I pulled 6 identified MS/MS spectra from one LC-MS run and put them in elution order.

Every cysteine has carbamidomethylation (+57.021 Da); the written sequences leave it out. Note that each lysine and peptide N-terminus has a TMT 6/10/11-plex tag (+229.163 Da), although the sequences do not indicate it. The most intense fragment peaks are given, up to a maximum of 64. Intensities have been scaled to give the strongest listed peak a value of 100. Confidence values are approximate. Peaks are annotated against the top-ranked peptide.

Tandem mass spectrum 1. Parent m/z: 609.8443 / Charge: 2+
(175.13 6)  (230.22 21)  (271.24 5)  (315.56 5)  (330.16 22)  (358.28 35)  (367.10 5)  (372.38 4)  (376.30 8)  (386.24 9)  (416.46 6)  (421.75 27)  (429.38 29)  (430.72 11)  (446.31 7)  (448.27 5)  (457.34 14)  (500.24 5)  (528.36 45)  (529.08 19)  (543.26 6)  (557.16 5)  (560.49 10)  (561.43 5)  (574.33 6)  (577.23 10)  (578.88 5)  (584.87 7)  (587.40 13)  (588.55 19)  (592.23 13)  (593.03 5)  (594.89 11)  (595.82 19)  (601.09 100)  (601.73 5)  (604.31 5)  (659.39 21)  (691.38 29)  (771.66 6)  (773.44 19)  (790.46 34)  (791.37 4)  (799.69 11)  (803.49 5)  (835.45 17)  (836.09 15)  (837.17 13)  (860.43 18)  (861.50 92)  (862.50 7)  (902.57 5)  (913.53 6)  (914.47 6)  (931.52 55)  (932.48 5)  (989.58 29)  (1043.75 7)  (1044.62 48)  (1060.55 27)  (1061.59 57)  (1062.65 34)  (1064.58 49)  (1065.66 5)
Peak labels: 175.13 (y1), 271.24 (y2-NH3), 330.16 (a1), 358.28 (b1), 429.38 (b2), 446.31 (y4), 528.36 (b3), 543.26 (y5-NH3), 560.49 (y5), 601.09 (precursor-H2O++), 659.39 (b4), 691.38 (y6), 773.44 (b5), 790.46 (y7), 791.37 (y7 isotope), 860.43 (b6), 861.50 (y8), 862.50 (y8 isotope), 913.53 (b7-H2O), 931.52 (b7), 932.48 (b7 isotope), 1044.62 (b8)
Match: QAVMNSALR
P(correct): 99%
Mods: only the fixed ones; Neutral mass: 1217.674 Da

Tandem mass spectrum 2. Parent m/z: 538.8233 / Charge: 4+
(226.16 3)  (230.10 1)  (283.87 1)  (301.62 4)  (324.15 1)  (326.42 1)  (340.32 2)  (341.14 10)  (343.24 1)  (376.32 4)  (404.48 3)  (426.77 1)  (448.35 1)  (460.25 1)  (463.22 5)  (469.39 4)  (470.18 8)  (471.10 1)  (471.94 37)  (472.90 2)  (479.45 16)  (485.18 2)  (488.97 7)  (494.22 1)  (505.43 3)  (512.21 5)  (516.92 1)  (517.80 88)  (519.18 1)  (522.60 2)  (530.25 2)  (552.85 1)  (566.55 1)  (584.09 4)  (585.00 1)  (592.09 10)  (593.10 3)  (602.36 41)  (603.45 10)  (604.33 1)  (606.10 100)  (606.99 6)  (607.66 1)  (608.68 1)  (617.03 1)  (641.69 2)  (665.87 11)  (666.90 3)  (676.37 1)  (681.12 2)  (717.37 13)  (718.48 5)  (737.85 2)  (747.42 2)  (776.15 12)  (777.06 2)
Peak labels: 376.32 (y1), 471.94 (y6++), 479.45 (b8+++), 488.97 (b4++), 505.43 (y2), 517.80 (b9+++), 602.36 (y3), 603.45 (y3 isotope), 606.10 (b6++), 717.37 (y4), 776.15 (b9++)
Match: LIYKPHPQDPEK
P(correct): 99%
Mods: only the fixed ones; Neutral mass: 2151.264 Da

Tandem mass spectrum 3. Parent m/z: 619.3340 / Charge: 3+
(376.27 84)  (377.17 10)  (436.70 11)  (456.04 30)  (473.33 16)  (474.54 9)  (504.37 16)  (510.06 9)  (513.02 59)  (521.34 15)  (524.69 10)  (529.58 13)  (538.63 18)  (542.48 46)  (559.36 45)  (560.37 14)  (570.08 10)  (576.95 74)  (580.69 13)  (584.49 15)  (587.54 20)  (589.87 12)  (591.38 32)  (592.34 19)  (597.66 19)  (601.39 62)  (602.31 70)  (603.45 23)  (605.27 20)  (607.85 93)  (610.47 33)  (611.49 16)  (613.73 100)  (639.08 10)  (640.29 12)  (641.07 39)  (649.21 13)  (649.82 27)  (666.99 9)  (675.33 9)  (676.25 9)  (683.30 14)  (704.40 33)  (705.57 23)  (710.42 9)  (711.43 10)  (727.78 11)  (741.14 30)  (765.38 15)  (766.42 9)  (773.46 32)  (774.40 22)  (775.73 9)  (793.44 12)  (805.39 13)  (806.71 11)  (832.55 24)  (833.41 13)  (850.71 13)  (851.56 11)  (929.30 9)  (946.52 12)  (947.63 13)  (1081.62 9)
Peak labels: 513.02 (b7++), 542.48 (y9++), 559.36 (b3), 560.37 (b3 isotope), 576.95 (b8++), 591.38 (y5), 613.73 (precursor-H2O+++), 704.40 (y6), 773.46 (b5), 832.55 (y7), 833.41 (y7 isotope), 946.52 (y8)
Match: TLDVDHNQLTAFPR
P(correct): 90%
Mods: only the fixed ones; Neutral mass: 1854.980 Da

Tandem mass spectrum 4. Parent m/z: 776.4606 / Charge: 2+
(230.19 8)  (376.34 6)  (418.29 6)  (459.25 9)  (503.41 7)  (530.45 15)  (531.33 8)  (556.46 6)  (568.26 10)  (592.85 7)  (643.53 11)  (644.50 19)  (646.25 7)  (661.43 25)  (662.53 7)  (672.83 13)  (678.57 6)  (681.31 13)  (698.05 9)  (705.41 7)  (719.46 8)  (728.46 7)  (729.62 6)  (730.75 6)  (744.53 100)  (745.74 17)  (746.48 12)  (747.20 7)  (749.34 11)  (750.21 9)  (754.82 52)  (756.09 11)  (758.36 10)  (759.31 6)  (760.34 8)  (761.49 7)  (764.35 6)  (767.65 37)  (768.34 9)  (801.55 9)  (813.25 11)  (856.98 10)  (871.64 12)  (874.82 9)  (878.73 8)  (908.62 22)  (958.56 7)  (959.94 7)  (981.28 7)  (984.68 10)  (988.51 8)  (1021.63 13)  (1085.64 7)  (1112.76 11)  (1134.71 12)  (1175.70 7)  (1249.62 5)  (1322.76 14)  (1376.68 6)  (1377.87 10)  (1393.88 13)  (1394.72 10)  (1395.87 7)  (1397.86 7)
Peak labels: 418.29 (b2), 503.41 (a3), 568.26 (y4), 644.50 (b4), 681.31 (y5), 744.53 (a5), 767.65 (precursor-H2O++), 871.64 (b6), 908.62 (y7), 984.68 (b7), 1021.63 (y8), 1112.76 (b8), 1134.71 (y9), 1377.87 (b10)
Match: STLLQVLQHQR
P(correct): 99%
Mods: only the fixed ones; Neutral mass: 1550.907 Da

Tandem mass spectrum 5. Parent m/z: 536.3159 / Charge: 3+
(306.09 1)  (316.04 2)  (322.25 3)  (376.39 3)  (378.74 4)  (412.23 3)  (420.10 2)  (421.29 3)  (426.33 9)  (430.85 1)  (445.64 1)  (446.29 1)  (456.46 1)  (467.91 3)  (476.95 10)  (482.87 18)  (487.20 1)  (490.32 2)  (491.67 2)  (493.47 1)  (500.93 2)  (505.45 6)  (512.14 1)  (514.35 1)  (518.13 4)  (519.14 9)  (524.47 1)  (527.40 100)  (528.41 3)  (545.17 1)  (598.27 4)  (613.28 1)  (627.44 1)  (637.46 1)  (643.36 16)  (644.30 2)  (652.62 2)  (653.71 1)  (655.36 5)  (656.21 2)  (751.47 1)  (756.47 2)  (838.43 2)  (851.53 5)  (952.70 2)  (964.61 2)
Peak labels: 322.25 (y5++), 378.74 (y6++), 426.33 (b7++), 467.91 (y8-H2O++), 476.95 (y8++), 482.87 (b8++), 505.45 (y9++), 598.27 (b4), 643.36 (y5), 644.30 (y5 isotope), 655.36 (b5), 656.21 (b5 isotope), 756.47 (y6), 838.43 (y7-NH3), 851.53 (b7)
Match: TPGIGPVLPLEER
P(correct): 90%
Mods: only the fixed ones; Neutral mass: 1605.926 Da

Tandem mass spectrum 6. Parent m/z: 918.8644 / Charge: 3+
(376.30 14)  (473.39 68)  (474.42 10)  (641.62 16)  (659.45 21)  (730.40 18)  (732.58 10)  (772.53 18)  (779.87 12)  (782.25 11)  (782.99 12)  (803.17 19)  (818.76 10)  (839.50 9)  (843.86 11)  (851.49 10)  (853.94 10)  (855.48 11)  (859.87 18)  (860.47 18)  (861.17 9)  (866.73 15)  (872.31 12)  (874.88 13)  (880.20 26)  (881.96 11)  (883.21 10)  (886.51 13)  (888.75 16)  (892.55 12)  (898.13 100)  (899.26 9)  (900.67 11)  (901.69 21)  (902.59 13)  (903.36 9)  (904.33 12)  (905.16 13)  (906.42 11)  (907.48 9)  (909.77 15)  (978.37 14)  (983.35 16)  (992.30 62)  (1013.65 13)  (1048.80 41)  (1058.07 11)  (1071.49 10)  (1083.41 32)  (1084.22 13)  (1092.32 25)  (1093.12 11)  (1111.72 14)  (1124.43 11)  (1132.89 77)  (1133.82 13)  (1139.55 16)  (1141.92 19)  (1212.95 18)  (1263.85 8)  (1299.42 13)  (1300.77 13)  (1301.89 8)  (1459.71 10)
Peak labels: 376.30 (y1), 473.39 (y2), 474.42 (y2 isotope), 641.62 (b8++), 659.45 (y4), 772.53 (y5), 803.17 (b11++), 839.50 (a5), 860.47 (b12++), 880.20 (y13++), 901.69 (b13-H2O++), 992.30 (b14++), 1048.80 (b15++), 1083.41 (b16-H2O++), 1092.32 (b16++), 1132.89 (b17-H2O++), 1141.92 (b17++), 1212.95 (y18++), 1263.85 (y9)
Match: TFYIIEREPLINTYISVPK
P(correct): 99%
Mods: only the fixed ones; Neutral mass: 2753.571 Da

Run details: Organism: Homo sapiens. The sample: fraction: 2. Digested with trypsin. Fragmentation: CID; instrument: Orbitrap Fusion Lumos. Low-resolution MS/MS; allow 0.5 m/z on fragment masses.